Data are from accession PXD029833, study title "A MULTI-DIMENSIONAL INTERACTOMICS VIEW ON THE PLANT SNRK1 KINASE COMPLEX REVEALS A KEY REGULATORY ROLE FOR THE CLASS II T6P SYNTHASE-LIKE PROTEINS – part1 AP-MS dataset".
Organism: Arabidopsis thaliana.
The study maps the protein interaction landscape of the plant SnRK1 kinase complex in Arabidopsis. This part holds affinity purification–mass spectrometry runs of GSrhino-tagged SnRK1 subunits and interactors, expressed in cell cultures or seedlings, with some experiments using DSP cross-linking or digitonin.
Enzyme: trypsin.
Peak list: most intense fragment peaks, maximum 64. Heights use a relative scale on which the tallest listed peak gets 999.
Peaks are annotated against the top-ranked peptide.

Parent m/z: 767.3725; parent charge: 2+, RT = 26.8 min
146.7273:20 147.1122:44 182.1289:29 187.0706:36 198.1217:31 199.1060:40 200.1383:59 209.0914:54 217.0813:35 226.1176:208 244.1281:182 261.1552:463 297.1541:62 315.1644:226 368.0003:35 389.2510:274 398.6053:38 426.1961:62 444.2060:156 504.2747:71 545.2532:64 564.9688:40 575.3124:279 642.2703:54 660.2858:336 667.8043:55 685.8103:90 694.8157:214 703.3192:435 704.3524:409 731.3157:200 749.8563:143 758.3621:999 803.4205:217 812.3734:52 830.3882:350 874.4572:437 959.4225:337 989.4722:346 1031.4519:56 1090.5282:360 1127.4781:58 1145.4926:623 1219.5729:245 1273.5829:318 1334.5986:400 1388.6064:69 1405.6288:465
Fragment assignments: [(147.1122, "y1"), (261.1552, "y2"), (389.2510, "y3"), (504.2747, "y4"), (575.3124, "y5"), (704.3524, "y6"), (803.4205, "y7"), (874.4572, "y8"), (989.4722, "y9"), (1090.5282, "y10"), (1219.5729, "y11"), (1334.5986, "y12"), (667.8043, "y12(2+)"), (1405.6288, "y13"), (703.3192, "y13(2+)"), (200.1383, "b2"), (315.1644, "b3"), (444.2060, "b4"), (545.2532, "b5"), (660.2858, "b6"), (731.3157, "b7"), (830.3882, "b8"), (959.4225, "b9"), (1145.4926, "b11"), (1273.5829, "b12"), (244.1281, "y2-NH3"), (1388.6064, "y13-NH3"), (694.8157, "y13-NH3(2+)"), (182.1289, "b2-H2O"), (297.1541, "b3-H2O"), (426.1961, "b4-H2O"), (642.2703, "b6-H2O"), (812.3734, "b8-H2O"), (1127.4781, "b11-H2O"), (685.8103, "b13-NH3(2+)"), (758.3621, "precursor-H2O(2+)"), (187.0706, "int. AD"), (217.0813, "int. TD")]
Peptide candidates:
- KADETDAVEADKNK	99%
PTMs: none
Theoretical neutral mass: 1532.7318 Da
Mass error: -0.9 ppm
Backbone bonds with an ion: 13 of 13
Order taken from the database: none